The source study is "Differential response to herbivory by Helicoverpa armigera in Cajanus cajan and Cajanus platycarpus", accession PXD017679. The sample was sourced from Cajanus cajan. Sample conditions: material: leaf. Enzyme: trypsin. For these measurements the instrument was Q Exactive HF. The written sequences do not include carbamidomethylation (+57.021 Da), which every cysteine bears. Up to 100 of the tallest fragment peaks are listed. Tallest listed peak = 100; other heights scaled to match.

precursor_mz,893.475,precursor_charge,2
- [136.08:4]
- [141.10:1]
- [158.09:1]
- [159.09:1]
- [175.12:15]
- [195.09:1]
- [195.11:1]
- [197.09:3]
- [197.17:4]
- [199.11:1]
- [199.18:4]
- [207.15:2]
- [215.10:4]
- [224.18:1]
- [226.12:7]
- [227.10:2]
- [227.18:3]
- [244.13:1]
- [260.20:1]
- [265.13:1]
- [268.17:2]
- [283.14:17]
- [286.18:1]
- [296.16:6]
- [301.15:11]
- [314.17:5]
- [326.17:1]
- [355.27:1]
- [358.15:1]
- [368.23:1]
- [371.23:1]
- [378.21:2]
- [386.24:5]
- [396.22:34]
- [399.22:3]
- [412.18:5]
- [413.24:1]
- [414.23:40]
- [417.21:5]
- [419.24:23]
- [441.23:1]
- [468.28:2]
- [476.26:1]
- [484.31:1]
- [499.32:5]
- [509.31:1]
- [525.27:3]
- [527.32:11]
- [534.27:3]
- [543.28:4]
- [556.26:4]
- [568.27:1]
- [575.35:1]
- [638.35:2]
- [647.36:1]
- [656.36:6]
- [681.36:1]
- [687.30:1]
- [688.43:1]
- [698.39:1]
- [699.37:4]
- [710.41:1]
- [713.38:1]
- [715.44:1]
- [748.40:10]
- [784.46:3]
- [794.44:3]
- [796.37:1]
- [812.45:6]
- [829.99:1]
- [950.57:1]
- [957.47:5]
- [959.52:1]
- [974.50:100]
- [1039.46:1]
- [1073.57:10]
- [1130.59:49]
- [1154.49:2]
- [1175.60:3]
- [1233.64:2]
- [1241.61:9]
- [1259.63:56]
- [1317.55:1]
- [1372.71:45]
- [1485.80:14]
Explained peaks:
158.09,y1-NH3
175.12,y1
199.11,internal PE-CO
199.18,internal LI-CO
227.10,internal PE
227.18,internal LI
244.13,internal DK
283.14,b3-H2O
301.15,b3
326.17,internal VPE
355.27,internal KLI
386.24,a4
396.22,b4-H2O
399.22,internal IEGV
413.24,internal LIEG
414.23,b4
419.24,y3
441.23,internal PETL
484.31,internal KLIE
499.32,a5
509.31,b5-H2O
527.32,b5
534.27,y4
556.26,internal PETLD
638.35,b6-H2O
647.36,y5
656.36,b6
687.30,internal PETLDM
713.38,b7
748.40,y6
784.46,a8
794.44,b8-H2O
812.45,b8
957.47,y8-NH3
974.50,y8
1073.57,y9
1130.59,y10
1241.61,y11-H2O
1259.63,y11
1372.71,y12
1485.80,y13
Match: GDKLIEGVPETLDMLR
How sure: 99%
Mods: none | Molecular formula: C77H132N20O26S | Theoretical neutral mass: 1784.9342 Da | Explained intensity: 84% | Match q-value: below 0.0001 | Taxon: Cajanus cajan | Neutral mass: 1784.935 Da | Residues whose order the peaks leave open: G1-K3, P9-E10, M14-L15